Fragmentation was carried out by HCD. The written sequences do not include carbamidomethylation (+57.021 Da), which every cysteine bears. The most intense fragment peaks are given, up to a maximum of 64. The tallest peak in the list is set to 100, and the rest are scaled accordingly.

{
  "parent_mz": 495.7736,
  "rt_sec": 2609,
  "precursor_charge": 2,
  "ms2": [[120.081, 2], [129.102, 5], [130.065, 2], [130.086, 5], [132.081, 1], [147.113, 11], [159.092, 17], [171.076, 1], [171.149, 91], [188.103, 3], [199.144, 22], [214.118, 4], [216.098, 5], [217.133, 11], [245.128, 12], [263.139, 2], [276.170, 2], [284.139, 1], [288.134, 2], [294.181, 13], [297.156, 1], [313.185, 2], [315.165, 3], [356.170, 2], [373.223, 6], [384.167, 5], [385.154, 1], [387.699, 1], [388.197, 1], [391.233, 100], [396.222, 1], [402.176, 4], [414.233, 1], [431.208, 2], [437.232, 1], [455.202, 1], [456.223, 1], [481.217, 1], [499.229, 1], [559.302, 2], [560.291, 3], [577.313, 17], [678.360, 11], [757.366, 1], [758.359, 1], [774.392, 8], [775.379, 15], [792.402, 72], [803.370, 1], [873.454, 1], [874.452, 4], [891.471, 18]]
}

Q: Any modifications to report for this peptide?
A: Negative.

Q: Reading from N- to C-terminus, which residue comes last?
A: Lysine, i.e. K.

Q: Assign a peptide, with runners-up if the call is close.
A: VVNTWPFK [0.99]

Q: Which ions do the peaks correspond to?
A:
391.233	y3
171.149	a2
792.402	y6
199.144	b2
891.471	y7
159.092	W immonium
577.313	y4
775.379	y6-NH3
294.181	y2
245.128	internal-PF
217.133	internal-PF-CO
147.113	y1
678.360	y5
774.392	y6-H2O
373.223	y3-H2O
129.102	y1-H2O
216.098	internal-NT
384.167	internal-NTW-H2O
130.086	y1-NH3
402.176	internal-NTW
214.118	internal-VN
874.452	y7-NH3
315.165	internal-VNT
560.291	y4-NH3
188.103	internal-NT-CO
313.185	b3
276.170	y2-H2O
559.302	y4-H2O
431.208	internal-WPF
288.134	internal-TW
120.081	F immonium
284.139	internal-WP
297.156	internal-VNT-H2O
414.233	b4
873.454	y7-H2O
387.699	y6-H2O^2
437.232	y7-H2O^2
499.229	internal-NTWP
396.222	b4-H2O